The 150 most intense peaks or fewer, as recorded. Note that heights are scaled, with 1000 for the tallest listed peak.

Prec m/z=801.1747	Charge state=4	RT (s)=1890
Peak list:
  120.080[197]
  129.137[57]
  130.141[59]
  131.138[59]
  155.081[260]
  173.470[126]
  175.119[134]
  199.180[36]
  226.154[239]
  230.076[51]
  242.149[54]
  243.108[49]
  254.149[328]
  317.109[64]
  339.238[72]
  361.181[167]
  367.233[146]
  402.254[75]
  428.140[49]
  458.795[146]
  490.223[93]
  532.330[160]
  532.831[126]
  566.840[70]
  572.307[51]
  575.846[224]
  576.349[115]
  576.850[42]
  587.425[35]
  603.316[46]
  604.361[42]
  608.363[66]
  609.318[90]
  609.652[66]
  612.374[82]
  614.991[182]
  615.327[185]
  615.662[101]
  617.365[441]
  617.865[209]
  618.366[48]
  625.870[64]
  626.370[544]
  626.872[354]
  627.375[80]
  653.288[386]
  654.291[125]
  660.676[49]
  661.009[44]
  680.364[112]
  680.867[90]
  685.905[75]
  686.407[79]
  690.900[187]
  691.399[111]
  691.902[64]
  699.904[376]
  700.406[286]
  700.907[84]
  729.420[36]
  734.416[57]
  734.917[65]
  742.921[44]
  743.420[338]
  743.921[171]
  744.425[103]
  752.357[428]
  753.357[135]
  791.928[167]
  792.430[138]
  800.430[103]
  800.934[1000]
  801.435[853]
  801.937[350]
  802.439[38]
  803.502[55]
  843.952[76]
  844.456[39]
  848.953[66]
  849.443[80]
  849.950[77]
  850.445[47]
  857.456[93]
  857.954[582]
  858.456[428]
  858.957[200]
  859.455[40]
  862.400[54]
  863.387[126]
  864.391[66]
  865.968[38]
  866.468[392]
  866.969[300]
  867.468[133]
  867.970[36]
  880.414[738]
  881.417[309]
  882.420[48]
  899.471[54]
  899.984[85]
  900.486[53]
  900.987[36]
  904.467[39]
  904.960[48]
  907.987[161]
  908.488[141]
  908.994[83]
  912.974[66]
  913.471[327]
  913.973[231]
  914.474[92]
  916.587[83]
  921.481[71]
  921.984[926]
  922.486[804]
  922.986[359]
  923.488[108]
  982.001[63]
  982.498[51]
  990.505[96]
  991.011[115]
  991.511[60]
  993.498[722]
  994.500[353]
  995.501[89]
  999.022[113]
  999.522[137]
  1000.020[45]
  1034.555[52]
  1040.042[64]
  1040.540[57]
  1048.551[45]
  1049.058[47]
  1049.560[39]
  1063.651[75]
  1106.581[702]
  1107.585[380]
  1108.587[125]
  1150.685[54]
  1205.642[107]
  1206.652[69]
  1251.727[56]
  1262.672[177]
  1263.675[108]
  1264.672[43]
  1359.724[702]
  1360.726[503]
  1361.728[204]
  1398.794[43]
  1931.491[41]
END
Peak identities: 175.119 = y1, 361.181 = y3, 490.223 = y4, 653.288 = y5, 752.357 = y6, 880.414 = y7, 993.498 = y8, 1106.581 = y9, 1205.642 = y10, 1262.672 = y11, 1359.724 = y12, 680.364 = y12^2, 587.425 = b1, 803.502 = b3, 402.254 = b3^2, 916.587 = b4, 458.795 = b4^2, 1063.651 = b5, 532.330 = b5^2, 1150.685 = b6, 575.846 = b6^2, 1251.727 = b7, 626.370 = b7^2, 1398.794 = b8, 699.904 = b8^2, 743.420 = b9^2, 857.954 = b11^2, 921.984 = b12^2, 999.022 = b14^2, 1048.551 = b15^2, 862.400 = y7-H2O, 863.387 = y7-NH3, 566.840 = b6-H2O^2, 617.365 = b7-H2O^2, 690.900 = b8-H2O^2, 734.416 = b9-H2O^2, 791.928 = b10-H2O^2, 848.953 = b11-H2O^2, 849.443 = b11-NH3^2, 912.974 = b12-H2O^2, 913.471 = b12-NH3^2, 990.505 = b14-NH3^2, 1040.042 = b15-NH3^2, 155.081 = internal PG, 230.076 = internal DN, 242.149 = internal IQ, 243.108 = internal NQ, 254.149 = internal PGV, 317.109 = internal SDN, 367.233 = internal PGVL, 120.080 = immonium F, 129.137 = reporter ion, 130.141 = reporter ion, 131.138 = reporter ion, 532.831 = b5^2+i, 576.349 = b6^2+i, 576.850 = b6^2+2i, 617.865 = b7-H2O^2+i, 618.366 = b7-H2O^2+2i, 626.872 = b7^2+i, 627.375 = b7^2+2i, 654.291 = y5+i, 680.867 = y12^2+i, 691.399 = b8-H2O^2+i, 691.902 = b8-H2O^2+2i, 700.406 = b8^2+i, 700.907 = b8^2+2i, 734.917 = b9-H2O^2+i, 743.921 = b9^2+i, 744.425 = b9^2+2i, 753.357 = y6+i, 792.430 = b10-H2O^2+i, 849.950 = b11-NH3^2+i, 850.445 = b11-NH3^2+2i, 858.456 = b11^2+i, 858.957 = b11^2+2i, 859.455 = b11^2+3i, 864.391 = y7-NH3+i, 881.417 = y7+i, 882.420 = y7+2i, 913.973 = b12-NH3^2+i, 914.474 = b12-NH3^2+2i, 922.486 = b12^2+i, 922.986 = b12^2+2i, 923.488 = b12^2+3i, 991.011 = b14-NH3^2+i, 991.511 = b14-NH3^2+2i, 994.500 = y8+i, 995.501 = y8+2i, 999.522 = b14^2+i, 1000.020 = b14^2+2i, 1040.540 = b15-NH3^2+i, 1049.058 = b15^2+i, 1049.560 = b15^2+2i, 1107.585 = y9+i, 1108.587 = y9+2i, 1206.652 = y10+i, 1263.675 = y11+i, 1264.672 = y11+2i, 1360.726 = y12+i, 1361.728 = y12+2i
Proposed peptides:
* [TMT6plex]-K[TMT6plex]SEIFSTFSDNQPGVLIQVYEGER, probability 99%
Formula: C138[13C]8H227N33[15N]2O45
Calculated monoisotopic mass: 3200.6759 Da
Bonds covered: 20 of 23
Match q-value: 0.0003
Source protein: Heat shock protein 70-like protein (CTHT_0007430, G0RYP6)
Stretches of unproven order: S2-E3, D10-N11, G22-E23

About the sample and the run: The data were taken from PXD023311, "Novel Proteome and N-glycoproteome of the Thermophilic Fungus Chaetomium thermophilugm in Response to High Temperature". The biological material was derived from Thermochaetoides thermophila. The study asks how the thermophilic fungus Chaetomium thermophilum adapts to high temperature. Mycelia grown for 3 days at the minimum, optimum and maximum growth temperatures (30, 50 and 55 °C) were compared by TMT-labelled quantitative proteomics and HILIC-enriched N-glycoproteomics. Experimental condition: strain: CGMCC 3.17990; material: mycelium; medium: CCM medium; time: 3 days growth; temperature: 30, 50 and 55 °C mixed in one TMT set; fraction: 8. Protease: trypsin. These are HCD spectra acquired on Q Exactive Plus.